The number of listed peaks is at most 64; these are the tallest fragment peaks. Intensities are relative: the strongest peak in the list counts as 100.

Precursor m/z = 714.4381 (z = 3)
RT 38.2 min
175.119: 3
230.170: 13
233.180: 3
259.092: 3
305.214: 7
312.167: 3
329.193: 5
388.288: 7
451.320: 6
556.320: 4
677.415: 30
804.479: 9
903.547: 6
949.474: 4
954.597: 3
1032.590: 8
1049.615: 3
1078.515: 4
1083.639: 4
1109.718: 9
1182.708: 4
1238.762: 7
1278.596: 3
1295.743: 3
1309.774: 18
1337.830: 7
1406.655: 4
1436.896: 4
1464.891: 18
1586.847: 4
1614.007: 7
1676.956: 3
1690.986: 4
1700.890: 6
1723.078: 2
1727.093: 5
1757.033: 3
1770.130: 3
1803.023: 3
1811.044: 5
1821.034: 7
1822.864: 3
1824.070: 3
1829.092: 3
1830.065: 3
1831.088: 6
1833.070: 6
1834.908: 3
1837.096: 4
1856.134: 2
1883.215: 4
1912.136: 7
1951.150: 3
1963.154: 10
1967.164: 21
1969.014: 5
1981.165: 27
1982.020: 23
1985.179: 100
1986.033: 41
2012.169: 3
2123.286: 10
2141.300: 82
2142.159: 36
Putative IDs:
1) EEIK[TMTpro]VEK[TMTpro]PEK[TMTpro] (99%)
Modifications: a TMTpro tag on K4, a TMTpro tag on K7 and a TMTpro tag on K10
Molecular formula: C78[13C]21H168N16[15N]6O28
Monoisotopic mass: 2140.2925 Da
From protein: Neurofilament medium polypeptide (Nefm, P12839)
Order not fixed by the main ion series: P8-E9
Interpreted peaks: 451.320 [y1], 677.415 [y3], 1109.718 [y4], 1238.762 [y5], 1337.830 [y6], 1770.130 [y7], 1883.215 [y8], 259.092 [b2], 804.479 [b4], 903.547 [b5], 1032.590 [b6], 1464.891 [b7], 1690.986 [b9], 1436.896 [a7], 2141.300 [p], 305.214 [tag ion]

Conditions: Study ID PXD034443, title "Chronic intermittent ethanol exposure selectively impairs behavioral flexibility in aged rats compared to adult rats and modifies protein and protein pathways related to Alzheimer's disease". Species: Rattus norvegicus. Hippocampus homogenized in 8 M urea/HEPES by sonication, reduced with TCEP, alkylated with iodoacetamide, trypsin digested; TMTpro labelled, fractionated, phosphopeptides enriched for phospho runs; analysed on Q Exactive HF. Sample details: material: hippocampus; time: young adult (8 weeks old at start); tmt mix: ethanol gavage and water gavage rats; fraction: 22. The digesting enzyme was trypsin. Instrument | Q Exactive HF.